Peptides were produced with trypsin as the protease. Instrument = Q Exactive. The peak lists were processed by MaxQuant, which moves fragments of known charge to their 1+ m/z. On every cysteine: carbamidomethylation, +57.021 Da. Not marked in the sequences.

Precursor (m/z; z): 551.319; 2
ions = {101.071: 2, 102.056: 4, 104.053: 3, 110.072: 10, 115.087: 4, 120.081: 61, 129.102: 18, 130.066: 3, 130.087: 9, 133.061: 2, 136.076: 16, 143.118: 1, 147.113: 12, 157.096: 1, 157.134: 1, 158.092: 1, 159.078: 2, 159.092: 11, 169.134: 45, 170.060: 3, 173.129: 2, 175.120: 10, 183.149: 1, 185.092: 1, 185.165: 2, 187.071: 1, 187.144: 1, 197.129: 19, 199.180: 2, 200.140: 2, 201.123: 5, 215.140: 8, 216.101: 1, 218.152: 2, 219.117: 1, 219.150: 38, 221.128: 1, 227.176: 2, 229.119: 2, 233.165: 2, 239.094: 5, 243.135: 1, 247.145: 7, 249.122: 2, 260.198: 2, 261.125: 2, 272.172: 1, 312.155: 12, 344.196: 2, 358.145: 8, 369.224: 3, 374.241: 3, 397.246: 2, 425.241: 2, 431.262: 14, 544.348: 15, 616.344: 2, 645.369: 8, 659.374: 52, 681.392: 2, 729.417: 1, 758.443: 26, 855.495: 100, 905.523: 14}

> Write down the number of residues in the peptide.
11 amino acid residues.

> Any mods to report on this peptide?
No modification to report.

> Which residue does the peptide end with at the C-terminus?
Lysine (K).

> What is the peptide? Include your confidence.
VFPVDIGGGLK - 99%

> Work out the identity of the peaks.
855.495 y9, 120.081 Imm-F, 659.374 y7, 169.134 int PV-CO, 219.150 a2, 758.443 y8, 197.129 int PV, 129.102 y1-H2O, 544.348 y6, 431.262 y5, 147.113 y1, 312.155 int PVD, 130.087 y1-NH3, 247.145 b2, 201.123 int DI-CO, 374.241 y4, 425.241 int PVDI, 260.198 y2, 344.196 b3, 229.119 int DI